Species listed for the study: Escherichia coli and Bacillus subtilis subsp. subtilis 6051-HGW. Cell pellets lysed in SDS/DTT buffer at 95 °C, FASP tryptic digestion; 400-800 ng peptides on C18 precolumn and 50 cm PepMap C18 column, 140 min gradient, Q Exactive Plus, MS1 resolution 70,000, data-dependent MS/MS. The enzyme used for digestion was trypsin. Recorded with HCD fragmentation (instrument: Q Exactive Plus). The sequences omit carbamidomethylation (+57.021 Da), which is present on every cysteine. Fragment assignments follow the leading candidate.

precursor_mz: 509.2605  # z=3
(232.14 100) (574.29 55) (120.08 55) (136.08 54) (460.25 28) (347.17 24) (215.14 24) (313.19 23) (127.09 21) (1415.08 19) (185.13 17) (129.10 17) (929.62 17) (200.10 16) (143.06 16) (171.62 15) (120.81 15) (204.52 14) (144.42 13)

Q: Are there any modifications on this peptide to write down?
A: The answer is no.

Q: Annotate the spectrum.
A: 120.08 immonium F | 136.08 immonium Y | 185.13 b2 | 200.10 int. AQ | 232.14 y2 | 313.19 b3 | 347.17 y3 | 460.25 b4 | 574.29 y5

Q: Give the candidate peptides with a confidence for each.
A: IAQFYTDLNIDGR
Assignment confidence: very high

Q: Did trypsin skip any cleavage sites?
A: None present.

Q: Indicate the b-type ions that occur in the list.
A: b2, b3 and b4.

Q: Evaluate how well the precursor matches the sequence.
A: The mass error is +1.6 ppm, as the calculated m/z is 509.2597.